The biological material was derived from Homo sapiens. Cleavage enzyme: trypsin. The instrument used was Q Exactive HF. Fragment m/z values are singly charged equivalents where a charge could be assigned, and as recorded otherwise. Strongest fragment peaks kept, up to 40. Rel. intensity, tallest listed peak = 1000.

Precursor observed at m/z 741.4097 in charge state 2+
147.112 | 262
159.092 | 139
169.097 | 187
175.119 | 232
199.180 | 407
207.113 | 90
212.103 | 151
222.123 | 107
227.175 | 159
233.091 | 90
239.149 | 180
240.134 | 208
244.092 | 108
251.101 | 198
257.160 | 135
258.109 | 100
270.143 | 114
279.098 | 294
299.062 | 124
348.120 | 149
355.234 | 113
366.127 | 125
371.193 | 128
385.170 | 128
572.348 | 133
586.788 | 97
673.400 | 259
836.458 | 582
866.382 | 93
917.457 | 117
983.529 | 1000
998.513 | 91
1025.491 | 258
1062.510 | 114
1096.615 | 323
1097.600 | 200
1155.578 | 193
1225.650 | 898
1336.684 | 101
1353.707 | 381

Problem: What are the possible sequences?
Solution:
* KQEIFYTAIVNR, very strong

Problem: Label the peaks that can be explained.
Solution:
| m/z | ion |
|---|---|
| 175.119 | y(1) +R |
| 572.348 | y(5) |
| 673.400 | y(6) +T |
| 836.458 | y(7) +Y |
| 983.529 | y(8) +F |
| 1096.615 | y(9) +I |
| 1225.650 | y(10) +E |
| 1353.707 | y(11) +Q |
| 257.160 | b(2) +KQ |
| 1336.684 | y(11)-NH3 |
| 239.149 | b(2)-H2O |
| 240.134 | b(2)-NH3 |
| 258.109 | internal QE |
| 371.193 | internal QEI |

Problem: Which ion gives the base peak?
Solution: m/z 983.529 is labelled y(8), which refers to the last 8 residues (FYTAIVNR), charge 1+.

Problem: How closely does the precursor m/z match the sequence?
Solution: A theoretical m/z of 741.4092 puts the error at +0.7 ppm.